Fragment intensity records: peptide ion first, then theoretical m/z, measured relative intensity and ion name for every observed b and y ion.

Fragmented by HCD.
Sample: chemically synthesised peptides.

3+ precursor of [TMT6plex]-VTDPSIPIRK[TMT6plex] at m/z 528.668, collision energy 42
329.239: 12 b1
371.760: 9 y4²⁺
376.276: 13 y1
428.303: 2 y5²⁺
430.286: 7 b2
471.819: 1 y6²⁺
520.345: 100 y7²⁺
545.313: 66 b3
642.366: 1 b4
729.398: 10 b5
742.514: 5 y4
842.482: 2 b6
942.630: 1 y6
1039.682: 3 y7

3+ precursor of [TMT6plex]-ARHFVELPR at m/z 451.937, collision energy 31
175.119: 72 y1
229.158: 20 b2²⁺
272.172: 11 y2
297.687: 7 b3²⁺
301.207: 5 b1
371.222: 9 b4²⁺
385.256: 32 y3
420.756: 9 b5²⁺
449.251: 22 y7²⁺
457.308: 17 b2
485.277: 100 b6²⁺
514.298: 59 y4
541.819: 54 b7²⁺
590.345: 14 b8²⁺
613.367: 49 y5
760.435: 36 y6
897.494: 14 y7
969.547: 7 b6

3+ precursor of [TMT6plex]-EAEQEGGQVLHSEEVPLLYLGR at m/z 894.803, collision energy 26
175.119: 7 y1
232.140: 7 y2
345.224: 10 y3
359.213: 8 b1
430.250: 4 b2
508.288: 14 y4
559.292: 11 b3
621.372: 5 y5
687.351: 14 b4
704.357: 91 b11²⁺
706.880: 81 y12²⁺
747.873: 46 b12²⁺
763.422: 24 y13²⁺
812.394: 35 b13²⁺
816.394: 27 b5
831.509: 91 y7
876.916: 76 b14²⁺
905.497: 3 y16²⁺
926.450: 100 b15²⁺
930.577: 22 y8
934.007: 15 y17²⁺
974.976: 3 b16²⁺
998.529: 2 y18²⁺
1031.518: 12 b17²⁺
1058.495: 37 b8
1059.620: 17 y9
1062.558: 4 y19²⁺
1088.060: 11 b18²⁺
1157.564: 37 b9
1162.598: 5 y21²⁺
1169.592: 8 b19²⁺
1188.662: 30 y10
1226.134: 3 b20²⁺
1254.645: 4 b21²⁺
1270.648: 51 b10
1275.694: 79 y11
1412.753: 37 y12
1525.837: 11 y13

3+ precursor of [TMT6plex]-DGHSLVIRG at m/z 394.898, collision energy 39
232.140: 9 y2
270.142: 39 b3²⁺
313.658: 21 b4²⁺
402.219: 100 b2
444.293: 58 y4
539.278: 12 b3
557.377: 25 y5
644.409: 30 y6

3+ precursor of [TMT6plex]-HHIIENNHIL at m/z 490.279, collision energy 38
132.102: 3 y1
245.186: 4 y2
252.648: 52 b2²⁺
309.190: 35 b3²⁺
365.732: 17 b4²⁺
367.229: 92 b1
382.245: 6 y3
430.253: 22 b5²⁺
487.274: 35 b6²⁺
496.288: 1 y4
504.288: 100 b2
544.296: 29 b7²⁺
610.331: 2 y5
612.825: 3 b8²⁺
617.372: 27 b3
730.456: 11 b4
739.373: 4 y6
852.457: 4 y7
859.499: 4 b5
973.542: 3 b6
1087.585: 9 b7

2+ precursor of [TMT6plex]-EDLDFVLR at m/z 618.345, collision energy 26
175.119: 38 y1
288.203: 3 y2
359.213: 7 b1
387.271: 1 y3
474.240: 38 b2
534.340: 99 y4
587.324: 3 b3
649.367: 2 y5
702.351: 100 b4
762.451: 31 y6
849.419: 18 b5
877.478: 7 y7
948.488: 30 b6
1061.572: 24 b7

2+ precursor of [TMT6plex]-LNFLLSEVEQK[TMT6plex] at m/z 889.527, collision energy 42
343.254: 84 b1
376.276: 69 y1
457.297: 100 b2
504.334: 48 y2
604.366: 78 b3
633.377: 27 y3
717.450: 60 b4
732.445: 19 y4
830.534: 28 b5
861.488: 9 y5
917.566: 15 b6
948.520: 22 y6
1046.608: 15 b7
1061.604: 13 y7
1145.677: 7 b8
1174.688: 5 y8
1274.719: 4 b9
1321.756: 2 y9
1402.778: 1 b10
1435.799: 3 y10

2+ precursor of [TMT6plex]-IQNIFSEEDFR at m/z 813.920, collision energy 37
175.119: 16 y1
322.187: 100 y2
343.254: 18 b1
437.214: 5 y3
471.313: 13 b2
566.257: 5 y4
585.356: 24 b3
695.299: 1 y5
698.440: 17 b4
782.332: 3 y6
845.508: 9 b5
929.400: 6 y7
932.540: 4 b6
1042.484: 3 y8
1061.583: 4 b7
1156.527: 4 y9
1190.625: 3 b8
1284.585: 7 y10
1305.652: 13 b9

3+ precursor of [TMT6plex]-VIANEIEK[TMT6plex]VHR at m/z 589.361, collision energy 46
175.119: 100 y1
312.178: 10 y2
329.239: 52 b1
384.756: 4 y4²⁺
411.246: 6 y3
442.323: 30 b2
505.819: 3 y6²⁺
513.360: 39 b3
627.403: 24 b4
662.880: 4 y9²⁺
678.419: 7 b8²⁺
719.422: 4 y10²⁺
756.445: 23 b5
768.504: 4 y4
869.529: 6 b6
897.547: 5 y5
998.572: 8 b7
1010.631: 4 y6
1253.716: 2 y8
1324.753: 6 y9
1437.838: 3 y10

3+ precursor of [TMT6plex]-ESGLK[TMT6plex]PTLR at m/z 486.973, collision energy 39
175.119: 17 y1
288.203: 1 y2
359.213: 3 b1
446.245: 1 b2
486.303: 4 y4
487.308: 100 b5²⁺
503.266: 3 b3
507.337: 1 y7²⁺
550.853: 6 y8²⁺
586.358: 7 b7²⁺
616.350: 2 b4
642.900: 6 b8²⁺

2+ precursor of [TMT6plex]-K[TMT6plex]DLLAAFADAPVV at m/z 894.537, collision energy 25
217.155: 2 y2
314.207: 59 y3
385.245: 9 y4
535.852: 6 b6²⁺
571.309: 1 y6
587.428: 1 b1
609.387: 8 b7²⁺
644.905: 11 b8²⁺
702.419: 68 b9²⁺
718.377: 2 y7
737.937: 100 b10²⁺
786.464: 11 b11²⁺
815.539: 1 b3
835.998: 31 b12²⁺
928.623: 2 b4
999.660: 2 b5
1070.697: 3 b6
1217.766: 3 b7
1288.803: 3 b8
1403.830: 6 b9
1474.867: 16 b10

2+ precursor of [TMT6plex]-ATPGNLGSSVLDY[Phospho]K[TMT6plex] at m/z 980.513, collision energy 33
301.207: 42 b1
376.276: 29 y1
402.255: 100 b2
556.329: 6 b4
619.305: 70 y2
670.372: 20 b5
734.332: 22 y3
779.889: 15 y12²⁺
783.456: 17 b6
830.413: 9 y13²⁺
840.478: 7 b7
847.416: 22 y4
927.510: 33 b8
946.485: 8 y5
1014.542: 7 b9
1033.517: 11 y6
1113.610: 9 b10
1120.549: 7 y7
1177.570: 19 y8
1226.694: 7 b11
1290.654: 7 y9
1341.721: 29 b12
1404.697: 4 y10
1558.772: 31 y12
1584.751: 2 b13
1659.819: 3 y13